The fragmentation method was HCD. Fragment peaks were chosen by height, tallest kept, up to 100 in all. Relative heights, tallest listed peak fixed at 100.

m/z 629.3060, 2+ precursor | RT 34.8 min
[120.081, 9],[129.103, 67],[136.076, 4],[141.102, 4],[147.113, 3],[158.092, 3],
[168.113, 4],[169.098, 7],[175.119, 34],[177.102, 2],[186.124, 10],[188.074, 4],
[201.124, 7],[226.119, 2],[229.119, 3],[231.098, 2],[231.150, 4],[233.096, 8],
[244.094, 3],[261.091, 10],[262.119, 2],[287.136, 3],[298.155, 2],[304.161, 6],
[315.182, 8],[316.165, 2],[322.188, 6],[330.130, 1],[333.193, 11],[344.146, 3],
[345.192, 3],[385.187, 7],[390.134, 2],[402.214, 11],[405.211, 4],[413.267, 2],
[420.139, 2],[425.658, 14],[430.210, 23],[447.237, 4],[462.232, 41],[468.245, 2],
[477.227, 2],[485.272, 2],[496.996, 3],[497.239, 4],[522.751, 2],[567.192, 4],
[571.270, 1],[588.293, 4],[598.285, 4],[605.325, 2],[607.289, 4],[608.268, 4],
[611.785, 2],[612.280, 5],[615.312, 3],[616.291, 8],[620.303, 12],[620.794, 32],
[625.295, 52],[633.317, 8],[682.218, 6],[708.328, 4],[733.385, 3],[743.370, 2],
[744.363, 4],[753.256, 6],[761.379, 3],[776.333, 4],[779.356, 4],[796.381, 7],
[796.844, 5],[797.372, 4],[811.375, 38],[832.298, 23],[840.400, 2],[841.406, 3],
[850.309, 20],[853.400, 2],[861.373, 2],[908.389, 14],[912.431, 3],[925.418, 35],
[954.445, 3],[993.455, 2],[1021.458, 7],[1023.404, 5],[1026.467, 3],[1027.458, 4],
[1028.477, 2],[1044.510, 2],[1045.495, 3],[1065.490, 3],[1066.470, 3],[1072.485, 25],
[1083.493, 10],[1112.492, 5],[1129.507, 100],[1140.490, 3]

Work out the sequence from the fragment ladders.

Precursor record: m/z 629.3060 | charge 2+ | neutral mass 1256.597 Da.

From a start of water plus a proton (19.018), the y ions read from the C-terminal end:
y1 175.119: +156.101 = R
y2 304.161: +129.042 = E
y3 405.211: +101.050 = T
y4 462.232: +57.021 = G
y5 625.295: +163.063 = Y
y6 811.375: +186.080 = W
y7 925.418: +114.043 = N
y8 1072.485: +147.067 = F
y9 1129.507: +57.022 = G
Last y ion to whole peptide (MH+): 128.10 = K

b series, read from the N-terminus, starting from a proton (1.007):
b2 186.124: +185.117 = possibly G + K
b3 333.193: +147.069 = F
b4 447.237: +114.044 = N
b5 633.317: +186.080 = W
b6 796.381: +163.064 = Y
b7 853.400: +57.019 = G
b8 954.445: +101.045 = T
b9 1083.493: +129.048 = E
From the final b ion to the full peptide (MH+, water subtracted): 156.10 = R

Record: peptide KGFNWYGTER, matched; mass 1256.594 Da, calculated.

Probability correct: 0.99
Assignments: 1129.507 y9 | 625.295 y5 | 462.232 y4 | 811.375 y6 | 925.418 y7 | 175.119 y1 | 620.794 prec-NH3^2 | 1072.485 y8 | 430.210 b4-NH3 | 908.389 y7-NH3 | 620.303 prec-H2O^2 | 333.193 b3 | 186.124 b2 | 1083.493 b9 | 120.081 Imm-F | 616.291 b5-NH3 | 633.317 b5 | 315.182 b3-H2O | 796.381 b6 | 169.098 b2-NH3 | 304.161 y2 | 1112.492 y9-NH3 | 607.289 y5-H2O | 405.211 y3 | 608.268 y5-NH3 | 447.237 b4 | 168.113 b2-H2O | 779.356 b6-NH3 | 136.076 Imm-Y | 158.092 y1-NH3 | 1066.470 b9-NH3 | 954.445 b8 | 287.136 y2-NH3 | 1065.490 b9-H2O | 615.312 b5-H2O | 262.119 internal FN | 853.400 b7 | 316.165 b3-NH3 | 231.098 internal TE